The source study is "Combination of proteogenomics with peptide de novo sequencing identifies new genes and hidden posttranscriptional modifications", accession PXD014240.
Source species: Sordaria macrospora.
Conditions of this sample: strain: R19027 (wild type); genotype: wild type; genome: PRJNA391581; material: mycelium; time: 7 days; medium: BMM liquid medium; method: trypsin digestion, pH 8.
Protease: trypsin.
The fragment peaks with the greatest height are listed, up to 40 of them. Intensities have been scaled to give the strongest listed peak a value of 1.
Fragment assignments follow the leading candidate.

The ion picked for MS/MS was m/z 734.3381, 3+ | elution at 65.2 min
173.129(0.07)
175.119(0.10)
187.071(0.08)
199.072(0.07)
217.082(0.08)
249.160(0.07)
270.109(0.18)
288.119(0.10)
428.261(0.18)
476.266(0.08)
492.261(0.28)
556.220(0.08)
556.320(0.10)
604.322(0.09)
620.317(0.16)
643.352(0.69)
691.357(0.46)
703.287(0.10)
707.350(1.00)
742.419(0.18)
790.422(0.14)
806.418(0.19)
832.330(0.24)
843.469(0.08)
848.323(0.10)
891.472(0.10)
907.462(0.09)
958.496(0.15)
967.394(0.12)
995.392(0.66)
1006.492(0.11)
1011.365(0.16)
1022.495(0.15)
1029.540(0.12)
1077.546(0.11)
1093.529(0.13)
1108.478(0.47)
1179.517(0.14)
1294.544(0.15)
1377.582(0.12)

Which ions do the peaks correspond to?
175.119 y1+ +R
492.261 y4+ +GLM[Oxidation]
620.317 y5+ +Q
707.350 y6+ +S
806.418 y7+ +V
907.462 y8+ +T
1022.495 y9+ +D
1093.529 y10+ +A
187.071 b2+ +GE
288.119 b3+ +T
556.220 b5+ +MH
703.287 b6+ +F
832.330 b7+ +E
995.392 b8+ +Y
1108.478 b9+ +I
1179.517 b10+ +A
1294.544 b11+ +D
428.261 y4-CH4SO+
556.320 y5-CH4SO+
643.352 y6-CH4SO+
742.419 y7-CH4SO+
843.469 y8-CH4SO+
958.496 y9-CH4SO+
1029.540 y10-CH4SO+
270.109 b3-H2O+
1377.582 b12-H2O+
967.394 a8+
199.072 int(DT-H2O)
217.082 int(DT)

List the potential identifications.
1) GETMHFEYIADTVSQGLM[Oxidation]R	confident, 99%